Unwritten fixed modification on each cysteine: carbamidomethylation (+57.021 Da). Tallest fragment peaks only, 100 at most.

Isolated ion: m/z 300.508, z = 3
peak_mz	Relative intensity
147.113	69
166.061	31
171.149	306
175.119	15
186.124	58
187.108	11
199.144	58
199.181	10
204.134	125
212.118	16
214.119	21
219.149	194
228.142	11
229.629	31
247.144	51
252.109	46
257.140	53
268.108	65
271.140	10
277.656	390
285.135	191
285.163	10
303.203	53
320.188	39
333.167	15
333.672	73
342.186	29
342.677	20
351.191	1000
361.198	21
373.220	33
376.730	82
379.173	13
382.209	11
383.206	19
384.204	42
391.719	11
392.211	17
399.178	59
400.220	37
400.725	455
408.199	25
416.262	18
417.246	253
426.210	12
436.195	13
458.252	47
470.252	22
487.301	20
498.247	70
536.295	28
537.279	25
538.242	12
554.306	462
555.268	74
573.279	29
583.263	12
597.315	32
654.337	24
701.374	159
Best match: VVFHNVGK (confident)
PTMs: none
Chemical formula: C42H66N12O10
Theoretical neutral mass: 898.5025 Da
Intensity explained: 84%
Backbone bonds with an ion: 7 of 7
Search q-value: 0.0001
From protein: Ribosomal protein RPL34 (RPL34, A0A125YXF3)
Species: Toxoplasma gondii
Observed mass: 898.502 Da
Peak labels:
mz,ion
147.113,y1
171.149,a2
186.124,y2-H2O
187.108,y2-NH3
199.144,b2
204.134,y2
214.119,int. NV
219.149,int. VF-CO
247.144,int. VF
252.109,int. HN
257.140,int. FH-CO
271.140,int. NVG
277.656,y5²⁺
285.135,int. FH
303.203,y3
342.677,y6-NH3²⁺
351.191,y6²⁺
384.204,int. VFH
392.211,y7-NH3²⁺
399.178,int. FHN
400.220,y4-NH3
400.725,y7²⁺
408.199,int. HNVG
417.246,y4
498.247,int. VFHN
537.279,y5-NH3
554.306,y5
597.315,b5
701.374,y6

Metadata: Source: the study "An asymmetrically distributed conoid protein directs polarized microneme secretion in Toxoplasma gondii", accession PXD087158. The sample is from Toxoplasma gondii ME49. Digest: trypsin.